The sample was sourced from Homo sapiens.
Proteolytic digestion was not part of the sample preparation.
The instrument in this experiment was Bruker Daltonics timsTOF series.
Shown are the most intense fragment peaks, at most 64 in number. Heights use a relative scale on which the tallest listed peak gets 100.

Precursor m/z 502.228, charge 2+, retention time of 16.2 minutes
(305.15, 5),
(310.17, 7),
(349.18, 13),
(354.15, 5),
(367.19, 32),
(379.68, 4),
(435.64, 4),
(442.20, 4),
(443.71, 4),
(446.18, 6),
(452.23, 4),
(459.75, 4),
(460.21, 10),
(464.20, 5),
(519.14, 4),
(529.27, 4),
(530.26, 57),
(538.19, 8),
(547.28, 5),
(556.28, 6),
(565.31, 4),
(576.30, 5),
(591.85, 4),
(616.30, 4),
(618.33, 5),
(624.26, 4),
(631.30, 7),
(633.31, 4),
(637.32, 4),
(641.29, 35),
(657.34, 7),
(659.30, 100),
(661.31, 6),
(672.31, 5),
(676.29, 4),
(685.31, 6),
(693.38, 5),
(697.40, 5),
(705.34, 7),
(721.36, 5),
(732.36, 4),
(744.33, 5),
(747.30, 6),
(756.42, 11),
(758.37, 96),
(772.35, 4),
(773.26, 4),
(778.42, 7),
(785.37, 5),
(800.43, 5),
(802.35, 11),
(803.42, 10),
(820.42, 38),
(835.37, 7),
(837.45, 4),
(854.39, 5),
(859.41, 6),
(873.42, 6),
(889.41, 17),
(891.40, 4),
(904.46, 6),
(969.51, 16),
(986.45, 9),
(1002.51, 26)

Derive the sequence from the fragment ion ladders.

Converting the precursor at m/z 502.228 (2+) to neutral mass gives 1002.441 Da.

The y ions, taken from the C-terminus, build up from water plus a proton (19.018):
y2 310.17: +291.15 = a gap that fits K + Y (order open)
y3 367.19: +57.02 = G
y4 530.26: +163.07 = Y
y5 659.30: +129.04 = E
y6 758.37: +99.07 = V
y7 889.41: +131.04 = M
Subtracting the last y ion from MH+: 114.04 = perhaps N, or G + G

What the steps support is [114.04 Da]MVEYG[291.15 Da]; they leave the rest open.

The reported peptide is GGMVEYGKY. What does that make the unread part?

114.04: GG, 114.043 by calculation
291.15: KY, 291.158 by calculation
The peptide's calculated mass is 1002.448 Da.

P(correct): 99%
Fragment ions: y2 at 310.17, y3-H2O at 349.18, y3 at 367.19, y6++ at 379.68, y4 at 530.26, y5-H2O at 641.29, y5 at 659.30, y6 at 758.37, y7 at 889.41